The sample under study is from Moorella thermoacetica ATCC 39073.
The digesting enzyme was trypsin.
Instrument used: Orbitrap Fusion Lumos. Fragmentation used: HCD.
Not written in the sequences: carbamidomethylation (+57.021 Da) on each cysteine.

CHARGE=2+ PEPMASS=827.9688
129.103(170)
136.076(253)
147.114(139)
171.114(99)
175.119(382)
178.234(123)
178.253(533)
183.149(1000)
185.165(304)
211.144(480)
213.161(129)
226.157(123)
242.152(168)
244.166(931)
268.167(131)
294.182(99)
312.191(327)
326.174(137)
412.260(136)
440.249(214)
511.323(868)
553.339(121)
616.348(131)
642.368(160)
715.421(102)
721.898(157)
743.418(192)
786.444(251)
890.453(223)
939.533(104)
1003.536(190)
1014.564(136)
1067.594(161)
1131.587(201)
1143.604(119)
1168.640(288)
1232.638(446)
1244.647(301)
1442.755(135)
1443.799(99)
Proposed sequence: IVPITGAIM[Oxidation]TMPGLPK - 0.99
Modifications: oxidation on M9; Molecular formula: C75H131N17O20S2; Calculated monoisotopic mass: 1653.9198 Da; Error: +2.0 ppm; Intensity explained: 58%; Bond coverage: 10 of 15; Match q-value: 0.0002; Specificity: one end was not made by the enzyme; Residues whose order the peaks leave open: I1-V2, P3-I4, G6-A7, P12-L14
Labelled peaks:
| m/z | ion |
|---|---|
| 147.11 | y1+ +K |
| 244.17 | y2+ +P |
| 511.32 | y5+ +PGL |
| 642.37 | y6+ +M |
| 743.42 | y7+ +T |
| 890.45 | y8+ +M[Oxidation] |
| 1003.54 | y9+ +I |
| 1131.59 | y11+ +GA |
| 1232.64 | y12+ +T |
| 1442.76 | y14+ +PI |
| 721.90 | y14++ |
| 213.16 | b2+ +IV |
| 129.10 | y1-H2O+ |
| 226.16 | y2-H2O+ |
| 939.53 | y9-CH4SO+ |
| 1067.59 | y11-CH4SO+ |
| 1168.64 | y12-CH4SO+ |
| 185.17 | a2+ |
| 242.15 | internal GAI |
| 268.17 | internal PGL |
| 294.18 | internal PIT-H2O |
| 312.19 | internal PIT |
| 440.25 | internal PITGA |
| 553.34 | internal PITGAI |